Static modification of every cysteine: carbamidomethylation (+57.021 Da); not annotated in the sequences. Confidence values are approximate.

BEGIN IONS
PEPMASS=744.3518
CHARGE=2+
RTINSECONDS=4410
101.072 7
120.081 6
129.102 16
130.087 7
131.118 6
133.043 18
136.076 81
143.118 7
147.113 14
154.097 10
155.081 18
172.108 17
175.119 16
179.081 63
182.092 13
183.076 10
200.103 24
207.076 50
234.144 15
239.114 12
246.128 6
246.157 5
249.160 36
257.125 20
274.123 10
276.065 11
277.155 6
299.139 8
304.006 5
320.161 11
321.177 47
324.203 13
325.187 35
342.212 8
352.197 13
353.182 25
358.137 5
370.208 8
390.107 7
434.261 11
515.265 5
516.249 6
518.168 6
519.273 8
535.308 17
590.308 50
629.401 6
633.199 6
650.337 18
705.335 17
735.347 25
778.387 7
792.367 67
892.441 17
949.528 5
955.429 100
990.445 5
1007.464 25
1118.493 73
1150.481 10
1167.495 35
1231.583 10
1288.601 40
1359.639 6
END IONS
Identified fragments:
- 175.119: y1 +R
- 246.157: y2 +A
- 519.273: y4 +CL
- 590.308: y5 +A
- 705.335: y6 +D
- 792.367: y7 +S
- 955.429: y8 +Y
- 1118.493: y9 +Y
- 1231.583: y10 +L
- 1288.601: y11 +G
- 1359.639: y12 +A
- 200.103: b2 +QA
- 257.125: b3 +G
- 370.208: b4 +L
- 342.212: y3-NH3
- 182.092: b2-H2O
- 183.076: b2-NH3
- 239.114: b3-H2O
- 352.197: b4-H2O
- 353.182: b4-NH3
- 515.265: b5-H2O
- 516.249: b5-NH3
- 101.072: a1
- 172.108: a2
- 735.347: parent-H2O^2
- 246.128: int CL-CO
- 249.160: int LY-CO
- 274.123: int CL
- 277.155: int LY
- 133.043: imm(C(cam))
- 136.076: imm(Y)
First choice: QAGLYYSDACLAR - 0.99
Modified residues: only the fixed ones
Mass error: +1.1 ppm
Intensity explained: 59%
Neutral mass: 1486.689 Da
Residues the ladder does not order: C10-L11

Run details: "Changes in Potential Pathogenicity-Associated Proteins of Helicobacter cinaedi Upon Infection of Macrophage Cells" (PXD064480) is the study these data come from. Organism(s): Helicobacter cinaedi CCUG 18818 = ATCC BAA-847. Recorded for this sample: strain: ATCC BAA-847. enzyme=trypsin. The spectra were recorded on Q Exactive HF.